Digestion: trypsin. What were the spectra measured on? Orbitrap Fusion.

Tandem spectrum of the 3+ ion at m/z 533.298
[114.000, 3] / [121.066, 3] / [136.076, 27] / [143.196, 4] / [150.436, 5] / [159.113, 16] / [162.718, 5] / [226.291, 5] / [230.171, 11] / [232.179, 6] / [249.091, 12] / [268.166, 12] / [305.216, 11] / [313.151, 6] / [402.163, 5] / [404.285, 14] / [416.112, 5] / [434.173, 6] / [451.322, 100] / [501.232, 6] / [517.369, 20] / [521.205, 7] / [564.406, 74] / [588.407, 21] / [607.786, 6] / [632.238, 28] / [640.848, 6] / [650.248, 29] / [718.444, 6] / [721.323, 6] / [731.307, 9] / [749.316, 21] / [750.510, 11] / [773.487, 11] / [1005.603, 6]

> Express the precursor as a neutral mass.
Multiplying (m/z − 1.00728) by 3 gives a neutral mass of 1596.872 Da.

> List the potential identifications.
TM(+15.99)QGSEVVSVLK(+304.21) [0.99]

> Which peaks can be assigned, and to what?
451.32 y1
564.41 y2
750.51 y4
249.09 b2
434.17 b4
521.21 b5
650.25 b6
749.32 b7
313.15 b3-CH4SO
632.24 b6-H2O
731.31 b7-H2O
721.32 a7
402.16 internal QGSE
305.22 whole tag

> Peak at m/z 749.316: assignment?
mz=749.316; ion=b7; description=the first 7 residues (TMQGSEV), charge 1+

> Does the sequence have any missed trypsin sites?
No missed cleavages.